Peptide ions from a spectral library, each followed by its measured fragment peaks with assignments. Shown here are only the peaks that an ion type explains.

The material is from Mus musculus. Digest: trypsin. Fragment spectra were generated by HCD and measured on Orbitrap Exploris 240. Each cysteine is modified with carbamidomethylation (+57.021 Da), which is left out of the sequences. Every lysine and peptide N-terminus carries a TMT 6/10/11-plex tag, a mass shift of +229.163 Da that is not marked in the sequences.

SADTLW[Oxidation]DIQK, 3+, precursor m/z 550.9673
201.1201=13 = int(DI-CO)
229.1142=2 = int(DI)
230.1664=35 = tag ion
242.1461=5 = int(IQ)
244.1541=4 = y2-NH3++
252.6662=2 = y2++
290.1088=4 = int(W[Oxidation]D-CO)
316.1601=2 = int(LW[Oxidation])
317.1974=7 = b1+
318.1034=8 = int(W[Oxidation]D)
357.1716=10 = int(DIQ)
359.2434=2 = y1-NH3+
360.2386=3 = a2+
376.2699=60 = y1+
388.2335=7 = b2+
431.1855=2 = int(LW[Oxidation]D)
458.7516=7 = y5-H2O++
486.3171=8 = y2-H2O+
487.3002=23 = y2-NH3+
503.2584=85 = b3+
504.3266=72 = y2+
576.3102=18 = a4+
586.2944=20 = b4-H2O+
600.3824=2 = y3-NH3+
604.3047=100 = b4+
617.4084=26 = y3+
689.3914=21 = a5+
699.3765=7 = b5-H2O+
714.4241=1 = y4-H2O+
715.4063=2 = y4-NH3+
717.3857=41 = b5+
732.4332=26 = y4+
901.4416=2 = b6-H2O+
916.4946=6 = y5-H2O+
919.4562=5 = b6+
934.5071=2 = y5+
1016.4716=2 = b7-H2O+
1034.4816=23 = b7+
ID confidence: 90%